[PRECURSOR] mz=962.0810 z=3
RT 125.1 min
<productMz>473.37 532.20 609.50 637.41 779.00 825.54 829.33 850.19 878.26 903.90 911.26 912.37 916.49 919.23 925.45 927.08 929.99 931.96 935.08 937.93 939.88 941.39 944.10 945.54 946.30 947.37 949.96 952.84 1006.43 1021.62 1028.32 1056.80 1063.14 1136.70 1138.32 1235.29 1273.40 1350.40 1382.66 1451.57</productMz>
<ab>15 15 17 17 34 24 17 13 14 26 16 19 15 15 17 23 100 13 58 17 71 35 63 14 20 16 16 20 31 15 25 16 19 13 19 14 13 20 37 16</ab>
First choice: [TMT6plex]-C[Carbamidomethyl]HMGYQGPLC[Carbamidomethyl]TDC[Carbamidomethyl]MDGYFSSLR
Certainty: confident
Lower-ranked matches: none
Modified residues: a TMT 6/10/11-plex tag on the N-terminus, carbamidomethylation on C1, carbamidomethylation on C10 and carbamidomethylation on C13
Molecular formula: C118[13C]4H183N32[15N]O38S5
Theoretical neutral mass: 2883.2110 Da
Mass error: +3.5 ppm
Intensity explained: 41%
Cleavages seen: 11 of 21
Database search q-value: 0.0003
Source protein: Protein disulfide isomerase CRELD2 (CRELD2, Q6UXH1)
Protein positions: 168-189
Observed mass: 2883.221 Da
Peak labels: [(829.33, "y(7)+"), (944.10, "y(8)+"), (1235.29, "y(10)+"), (1350.40, "y(11)+"), (1451.57, "y(12)+"), (911.26, "y(15)++"), (939.88, "y(16)++"), (878.26, "b(5)+"), (1006.43, "b(6)+"), (532.20, "b(7)++"), (1273.40, "b(9)+"), (637.41, "b(9)++"), (825.54, "b(12)++"), (1028.32, "b(15)++"), (1056.80, "b(16)++"), (1138.32, "b(17)++"), (850.19, "a(5)+")]

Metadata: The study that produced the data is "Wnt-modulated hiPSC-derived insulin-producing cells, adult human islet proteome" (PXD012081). The sample under study is from Homo sapiens. The digesting enzyme was trypsin. MS2 spectra: CID, acquired on Orbitrap Fusion. Fragment m/z values are accurate only to about 0.5.